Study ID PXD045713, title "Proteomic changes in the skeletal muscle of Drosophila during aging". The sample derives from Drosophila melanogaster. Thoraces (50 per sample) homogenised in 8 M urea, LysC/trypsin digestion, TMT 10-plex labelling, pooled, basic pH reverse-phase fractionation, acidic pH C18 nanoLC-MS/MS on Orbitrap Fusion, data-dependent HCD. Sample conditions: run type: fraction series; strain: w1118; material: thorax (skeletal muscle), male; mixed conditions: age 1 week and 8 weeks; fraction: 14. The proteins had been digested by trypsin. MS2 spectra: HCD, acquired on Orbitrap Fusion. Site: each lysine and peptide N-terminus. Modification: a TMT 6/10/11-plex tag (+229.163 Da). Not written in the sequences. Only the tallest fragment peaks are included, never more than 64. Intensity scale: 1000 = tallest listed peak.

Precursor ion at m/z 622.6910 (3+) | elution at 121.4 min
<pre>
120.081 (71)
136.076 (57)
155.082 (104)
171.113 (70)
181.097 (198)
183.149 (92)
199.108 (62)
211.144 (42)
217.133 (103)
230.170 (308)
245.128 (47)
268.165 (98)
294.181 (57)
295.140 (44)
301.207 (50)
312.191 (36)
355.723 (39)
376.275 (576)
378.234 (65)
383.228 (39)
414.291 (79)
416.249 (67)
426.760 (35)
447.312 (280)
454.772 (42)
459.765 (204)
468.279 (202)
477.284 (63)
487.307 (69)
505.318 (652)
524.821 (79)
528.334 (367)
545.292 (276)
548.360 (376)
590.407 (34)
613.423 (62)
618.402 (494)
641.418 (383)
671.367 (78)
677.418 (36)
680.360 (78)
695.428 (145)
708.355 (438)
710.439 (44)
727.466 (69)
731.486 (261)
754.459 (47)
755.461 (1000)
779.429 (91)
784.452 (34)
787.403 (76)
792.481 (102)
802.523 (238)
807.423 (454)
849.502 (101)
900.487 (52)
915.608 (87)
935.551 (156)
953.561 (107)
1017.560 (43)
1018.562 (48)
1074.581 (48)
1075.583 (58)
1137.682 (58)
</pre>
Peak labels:
y1: 376.275
b4: 807.423
b3: 708.355
y3: 548.360
cleaved tag: 230.170
y2: 447.312
b2: 545.292
y4: 695.428
y5: 792.481
y6: 849.502
internal PLG: 268.165
a4: 779.429
a3: 680.360
imm. F: 120.081
b1: 416.249
b7+i: 1075.583
imm. Y: 136.076
b7: 1074.581
b6+i: 1018.562
b6: 1017.560
y4-H2O: 677.418
Ranking:
1. WEYVPLGPFTAK (confident)
PTMs: only the fixed ones | Molecular formula: C86[13C]8H138N16[15N]2O21 | Monoisotopic mass: 1865.0493 Da | Precursor mass error: +1.0 ppm | Intensity explained: 38% | Protein match: Fumarylacetoacetase (Faa, Q9VZI8) | Location: 240-251 | Species: Drosophila melanogaster | Measured neutral mass: 1865.051 Da
Probable co-eluting peptide: ALNLNPTLALIEK/3 at m/z 623.39, with b2 414.291, y2 505.318, b3 528.334, y3 618.402, b4 641.418, y4 731.486, b5 755.461, y5 802.523, y6 915.608, b7 953.561, b9 1137.682